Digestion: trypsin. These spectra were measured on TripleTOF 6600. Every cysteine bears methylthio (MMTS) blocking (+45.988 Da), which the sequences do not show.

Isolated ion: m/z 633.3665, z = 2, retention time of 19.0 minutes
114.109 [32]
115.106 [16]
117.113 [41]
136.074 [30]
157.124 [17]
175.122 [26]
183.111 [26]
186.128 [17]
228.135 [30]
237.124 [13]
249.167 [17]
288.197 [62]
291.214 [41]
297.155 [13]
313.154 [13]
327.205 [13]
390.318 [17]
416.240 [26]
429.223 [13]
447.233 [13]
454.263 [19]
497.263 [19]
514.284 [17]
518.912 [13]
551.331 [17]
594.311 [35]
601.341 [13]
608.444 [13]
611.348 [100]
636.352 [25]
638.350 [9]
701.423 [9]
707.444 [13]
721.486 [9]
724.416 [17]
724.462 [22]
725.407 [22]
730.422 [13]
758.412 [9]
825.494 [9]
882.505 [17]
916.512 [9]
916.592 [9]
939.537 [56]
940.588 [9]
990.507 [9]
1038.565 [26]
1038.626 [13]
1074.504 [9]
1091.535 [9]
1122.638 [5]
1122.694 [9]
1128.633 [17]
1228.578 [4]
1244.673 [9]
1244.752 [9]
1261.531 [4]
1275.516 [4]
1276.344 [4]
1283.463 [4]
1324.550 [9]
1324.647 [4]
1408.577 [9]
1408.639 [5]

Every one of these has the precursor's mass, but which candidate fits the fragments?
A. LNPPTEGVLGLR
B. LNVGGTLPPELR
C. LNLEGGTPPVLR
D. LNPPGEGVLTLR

Best fit: B

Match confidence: 99%
Ion assignments: 175.122 (y1), 288.197 (y2), 514.284 (y4), 611.348 (y5), 724.416 (y6), 825.494 (y7), 882.505 (y8), 939.537 (y9), 1038.565 (y10), 228.135 (b2), 327.205 (b3), 497.263 (y4-NH3), 594.311 (y5-NH3), 638.350 (b7-NH3)